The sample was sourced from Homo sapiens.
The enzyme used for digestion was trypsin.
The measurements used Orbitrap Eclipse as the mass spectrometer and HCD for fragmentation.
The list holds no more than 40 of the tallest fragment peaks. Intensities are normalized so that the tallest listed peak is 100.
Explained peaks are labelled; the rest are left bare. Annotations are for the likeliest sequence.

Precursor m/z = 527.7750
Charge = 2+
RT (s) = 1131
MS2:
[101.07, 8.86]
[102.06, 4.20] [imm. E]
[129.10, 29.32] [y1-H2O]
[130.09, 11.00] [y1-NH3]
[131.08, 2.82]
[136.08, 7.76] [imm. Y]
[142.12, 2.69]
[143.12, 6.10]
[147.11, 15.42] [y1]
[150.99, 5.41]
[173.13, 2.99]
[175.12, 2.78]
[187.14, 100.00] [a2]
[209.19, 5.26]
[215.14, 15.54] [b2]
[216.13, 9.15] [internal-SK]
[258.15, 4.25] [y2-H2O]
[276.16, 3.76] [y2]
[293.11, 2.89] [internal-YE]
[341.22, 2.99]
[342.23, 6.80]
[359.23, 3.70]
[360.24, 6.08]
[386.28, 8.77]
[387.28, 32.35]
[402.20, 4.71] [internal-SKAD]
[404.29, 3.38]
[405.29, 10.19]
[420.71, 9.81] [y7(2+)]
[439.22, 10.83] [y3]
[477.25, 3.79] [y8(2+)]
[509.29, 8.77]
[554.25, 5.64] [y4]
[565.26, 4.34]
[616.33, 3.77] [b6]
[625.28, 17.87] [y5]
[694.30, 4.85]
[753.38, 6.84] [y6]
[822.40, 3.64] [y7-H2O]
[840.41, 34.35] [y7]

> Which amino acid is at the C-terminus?
It is lysine (K).

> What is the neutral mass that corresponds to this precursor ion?
1053.535 Da [(m/z − 1.00728) × 2].

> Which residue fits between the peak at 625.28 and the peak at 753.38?
The separation is 128.10, consistent with lysine (K) at residue mass 128.09.

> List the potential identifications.
TLSKADYEK, near certain

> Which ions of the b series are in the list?
b2 and b6.

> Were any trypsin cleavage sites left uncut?
The count is 1, after K4.

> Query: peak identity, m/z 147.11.
Peak at m/z 147.11, assigned y1: the last residue (K), charge 1+.

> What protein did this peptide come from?
Immunoglobulin kappa constant (IGKC, P01834), residues 73 to 81 (shared; other genes: 1).